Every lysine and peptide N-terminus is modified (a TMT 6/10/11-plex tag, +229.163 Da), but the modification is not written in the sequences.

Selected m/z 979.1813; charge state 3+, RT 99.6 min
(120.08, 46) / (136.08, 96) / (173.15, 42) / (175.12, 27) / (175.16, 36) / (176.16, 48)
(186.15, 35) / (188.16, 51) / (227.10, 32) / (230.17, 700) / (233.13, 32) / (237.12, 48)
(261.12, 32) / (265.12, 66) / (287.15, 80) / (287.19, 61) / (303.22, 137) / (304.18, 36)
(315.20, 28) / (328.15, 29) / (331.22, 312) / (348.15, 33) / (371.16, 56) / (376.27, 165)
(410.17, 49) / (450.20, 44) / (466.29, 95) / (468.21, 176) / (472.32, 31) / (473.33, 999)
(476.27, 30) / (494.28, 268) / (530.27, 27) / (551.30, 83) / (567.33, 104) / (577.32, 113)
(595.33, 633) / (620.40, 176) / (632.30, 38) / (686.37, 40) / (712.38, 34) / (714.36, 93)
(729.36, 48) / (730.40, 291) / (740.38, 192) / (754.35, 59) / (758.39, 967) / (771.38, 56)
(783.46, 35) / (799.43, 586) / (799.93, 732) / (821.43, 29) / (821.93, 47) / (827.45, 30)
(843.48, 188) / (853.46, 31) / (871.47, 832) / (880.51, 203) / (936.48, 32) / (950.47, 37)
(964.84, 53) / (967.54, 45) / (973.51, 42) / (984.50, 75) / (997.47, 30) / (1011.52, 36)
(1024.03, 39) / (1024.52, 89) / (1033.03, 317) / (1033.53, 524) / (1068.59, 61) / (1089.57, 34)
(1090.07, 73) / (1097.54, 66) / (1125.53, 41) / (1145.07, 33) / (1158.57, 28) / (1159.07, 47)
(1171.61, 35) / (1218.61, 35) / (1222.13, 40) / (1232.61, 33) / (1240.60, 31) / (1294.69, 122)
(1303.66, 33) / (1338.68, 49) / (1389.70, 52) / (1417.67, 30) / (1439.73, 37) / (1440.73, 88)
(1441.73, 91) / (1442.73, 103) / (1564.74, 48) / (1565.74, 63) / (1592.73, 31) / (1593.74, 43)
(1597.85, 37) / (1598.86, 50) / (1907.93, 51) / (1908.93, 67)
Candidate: TYTYLPPGTDFRPETSPYFPK
Confidence in the match: secure, 99%
Explained intensity: 82%; Bonds covered: 15 of 20; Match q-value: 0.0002; Protein's organism: Drosophila melanogaster; Neutral mass: 2934.522 Da; Order not shown by the fragments: P7-D10, F11-R12, P13-E14
Peak annotations:
120.08 → imm(F)
136.08 → imm(Y)
227.10 → internal-PE
230.17 → tag ion
233.13 → internal-PY-CO
237.12 → internal-YT-CO
261.12 → internal-PY
265.12 → internal-YT
303.22 → a1
304.18 → internal-FR
328.15 → internal-PET
331.22 → b1
348.15 → internal-SPY
371.16 → internal-PGTD
376.27 → y1
466.29 → a2
468.21 → internal-PPGTD
473.33 → y2
476.27 → b2-H2O
494.28 → b2
530.27 → internal-FRPE
567.33 → a3
577.32 → b3-H2O
595.33 → b3
620.40 → y3
730.40 → a4
740.38 → b4-H2O
758.39 → b4
783.46 → y4
799.43 → y11²⁺
799.93 → y11²⁺+i
821.43 → b12²⁺
821.93 → b12²⁺+i
843.48 → a5
853.46 → b5-H2O
871.47 → b5
880.51 → y5
967.54 → y6
973.51 → p-NH3³⁺
984.50 → y15²⁺
1024.03 → y16-H2O²⁺
1024.52 → y16-NH3²⁺
1033.03 → y16²⁺
1033.53 → y16²⁺+i
1068.59 → y7
1089.57 → y17²⁺
1090.07 → y17²⁺+i
1158.57 → b18²⁺
1159.07 → b18²⁺+i
1294.69 → y9
1338.68 → b10
1597.85 → y11
1598.86 → y11+i

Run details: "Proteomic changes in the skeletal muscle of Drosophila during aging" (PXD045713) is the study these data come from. The sample was taken from Drosophila melanogaster. Sample details: run type: fraction series; strain: w1118; material: thorax (skeletal muscle), male; mixed conditions: age 1 week and 8 weeks; fraction: 1. Proteins were cut into peptides with trypsin. Mass spectrometer: Orbitrap Fusion. Fragmentation method: HCD.